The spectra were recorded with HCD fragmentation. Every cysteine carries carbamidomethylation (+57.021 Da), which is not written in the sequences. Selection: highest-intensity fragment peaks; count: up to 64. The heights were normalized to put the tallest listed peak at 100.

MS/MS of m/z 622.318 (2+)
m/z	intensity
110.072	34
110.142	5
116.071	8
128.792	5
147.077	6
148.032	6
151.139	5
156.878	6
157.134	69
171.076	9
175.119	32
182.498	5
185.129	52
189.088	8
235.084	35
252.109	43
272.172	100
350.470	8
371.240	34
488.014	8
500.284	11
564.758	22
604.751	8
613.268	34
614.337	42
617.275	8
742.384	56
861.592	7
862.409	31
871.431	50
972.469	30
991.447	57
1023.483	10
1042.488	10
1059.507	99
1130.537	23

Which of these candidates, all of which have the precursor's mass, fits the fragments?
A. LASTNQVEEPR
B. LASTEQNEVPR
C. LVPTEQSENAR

Selected: B, LASTEQNEVPR. Number of matched b and y ions: 7 for A, 11 for B and 2 for C.

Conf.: 0.99
Labelled peaks:
ion	m/z
y1	175.12
y2	272.17
y3	371.24
y4	500.28
y5	614.34
y6	742.38
y7	871.43
y9	1059.51
y10	1130.54
b2	185.13
b9	972.47
y9-NH3	1042.49
a2	157.13
int. ST-H2O	171.08
int. ST	189.09